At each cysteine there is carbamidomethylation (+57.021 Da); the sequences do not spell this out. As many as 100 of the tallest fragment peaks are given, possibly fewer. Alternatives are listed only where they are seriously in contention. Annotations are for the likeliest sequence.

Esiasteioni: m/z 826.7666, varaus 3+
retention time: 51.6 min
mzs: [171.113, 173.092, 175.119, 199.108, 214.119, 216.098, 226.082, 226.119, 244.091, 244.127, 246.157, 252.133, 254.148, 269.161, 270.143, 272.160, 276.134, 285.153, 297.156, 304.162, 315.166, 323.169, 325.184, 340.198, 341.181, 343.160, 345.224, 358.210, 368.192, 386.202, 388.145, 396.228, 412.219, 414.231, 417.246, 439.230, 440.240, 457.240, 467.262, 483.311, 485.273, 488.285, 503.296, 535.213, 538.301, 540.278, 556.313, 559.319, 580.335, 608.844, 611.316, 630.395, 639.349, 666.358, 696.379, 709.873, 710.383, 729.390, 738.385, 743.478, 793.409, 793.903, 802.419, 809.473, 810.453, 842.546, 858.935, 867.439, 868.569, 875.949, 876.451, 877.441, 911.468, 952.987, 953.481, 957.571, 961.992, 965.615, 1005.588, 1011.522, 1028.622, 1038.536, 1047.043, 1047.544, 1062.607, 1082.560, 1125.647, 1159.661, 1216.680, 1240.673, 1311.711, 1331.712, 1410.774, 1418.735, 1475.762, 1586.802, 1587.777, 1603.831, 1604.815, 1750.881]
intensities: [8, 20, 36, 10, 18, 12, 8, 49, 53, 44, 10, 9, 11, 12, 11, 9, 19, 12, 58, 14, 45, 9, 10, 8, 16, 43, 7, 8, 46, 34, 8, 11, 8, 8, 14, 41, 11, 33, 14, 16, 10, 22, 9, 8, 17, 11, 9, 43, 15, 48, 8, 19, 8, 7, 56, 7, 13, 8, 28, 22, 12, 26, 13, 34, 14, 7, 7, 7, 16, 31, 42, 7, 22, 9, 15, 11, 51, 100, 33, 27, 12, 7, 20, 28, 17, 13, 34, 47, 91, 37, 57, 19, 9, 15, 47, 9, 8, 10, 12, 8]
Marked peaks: 171.113: int. AV, 173.092: int. AT, 175.119: y1, 214.119: int. AAA, 226.119: b3-H2O, 244.127: b3, 252.133: int. PGP, 254.148: int. GPV, 272.160: int. AVT, 276.134: int. FQ, 297.156: b4-H2O, 304.162: y2, 315.166: b4, 358.210: a5, 368.192: b5-H2O, 386.202: b5, 388.145: int. QGSD, 396.228: y7-H2O²⁺, 417.246: y3, 439.230: b6-H2O, 457.240: b6, 488.285: y4, 503.296: y9²⁺, 538.301: b7-H2O, 556.313: b7, 559.319: y5, 580.335: y11²⁺, 608.844: y12²⁺, 639.349: b8-H2O, 666.358: y13²⁺, 696.379: y6, 709.873: y14²⁺, 710.383: b9-H2O, 738.385: y15²⁺, 793.409: y16-H2O²⁺, 793.903: y16-NH3²⁺, 802.419: y16²⁺, 809.473: y7, 867.439: y17-NH3²⁺, 875.949: y17²⁺, 876.451: y17²⁺+i, 911.468: y18²⁺, 952.987: y19-H2O²⁺, 953.481: y19-NH3²⁺, 961.992: y19²⁺, 1005.588: y9, 1011.522: y20²⁺, 1038.536: y21-NH3²⁺, 1047.043: y21²⁺, 1047.544: y21²⁺+i, 1062.607: y10, 1082.560: y22²⁺, 1159.661: y11, 1216.680: y12, 1331.712: y13, 1418.735: y14, 1475.762: y15, 1586.802: y16-NH3, 1603.831: y16, 1750.881: y17
Likeliest peptide: AATAAAVTAFQGSDGPGPVLHAALER
Certainty: 0.99
Calculated monoisotopic mass: 2477.2663 Da
Mass error: +4.7 ppm
Source protein: Carnitine O-acetyltransferase (FRAAL1805, Q0RPS4)
Location: 49-74
Precursor neutral mass: 2477.278 Da

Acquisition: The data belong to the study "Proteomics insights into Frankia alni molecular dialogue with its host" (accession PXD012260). Taxon: Frankia alni ACN14a. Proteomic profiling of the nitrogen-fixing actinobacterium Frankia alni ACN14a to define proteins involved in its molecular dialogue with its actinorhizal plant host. Enzyme used for proteolysis: trypsin. Instrument: Q Exactive.